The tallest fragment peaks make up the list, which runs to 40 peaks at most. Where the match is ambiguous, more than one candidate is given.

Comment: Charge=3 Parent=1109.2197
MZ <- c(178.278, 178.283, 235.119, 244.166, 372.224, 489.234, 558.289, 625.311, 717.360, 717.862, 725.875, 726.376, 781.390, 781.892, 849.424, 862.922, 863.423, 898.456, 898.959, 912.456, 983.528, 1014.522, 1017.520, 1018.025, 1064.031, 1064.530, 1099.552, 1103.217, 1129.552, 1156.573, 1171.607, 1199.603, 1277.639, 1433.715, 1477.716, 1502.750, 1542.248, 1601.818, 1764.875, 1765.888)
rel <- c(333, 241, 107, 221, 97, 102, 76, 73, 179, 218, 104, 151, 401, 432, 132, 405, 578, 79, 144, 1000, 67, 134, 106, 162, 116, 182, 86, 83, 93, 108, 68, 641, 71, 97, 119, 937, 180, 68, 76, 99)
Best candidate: RLQEQSLQSEPHQYVPLYDIQSQADQPK (90%)
Chemical formula: C145H225N41O49 | Calculated mass: 3324.6375 Da | Mass error: -0.1 ppm | Bond coverage: 12 of 27 | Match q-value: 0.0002 | Source protein: Surfactin synthase subunit 3 (srfAC, Q08787) | Protein's organism: Bacillus subtilis | Observed mass: 3324.637 Da | Stretches of unproven order: R1-Q8, S9-E10, P11-H12, P16-L17, I20-Q23, A24-D25, P27-K28
Identified fragments:
y2	244.166
y3	372.224
y5	558.289
y9	1014.522
y10	1129.552
y13	1502.750
y14	1601.818
y15	1764.875
y18^2	1064.031
b8	983.528
b10	1199.603
b12	1433.715
b12^2	717.360
b13^2	781.390
b14^2	862.922
b15^2	912.456
b17^2	1017.520
b19^2	1156.573
b25^2	1477.716
a10	1171.607
parent-H2O^3	1103.217
int PH	235.119
int PLYD	489.234
int PHQYV	625.311
b12^2 iso1	717.862
b13^2 iso1	781.892
b14^2 iso1	863.423
b17^2 iso1	1018.025
y18^2 iso1	1064.530
y15 iso1	1765.888

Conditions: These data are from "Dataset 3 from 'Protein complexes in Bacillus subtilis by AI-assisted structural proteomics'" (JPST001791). The sample was prepared from Bacillus subtilis subsp. subtilis str. 168. The sample: strain: 168; material: cells, soluble proteome; treatment: in-cell crosslinking with DSSO; extract: crosslinked peptides enriched by cation exchange and size exclusion chromatography. The peptides come from proteins digested with trypsin. What were the spectra measured on? Orbitrap Fusion Lumos.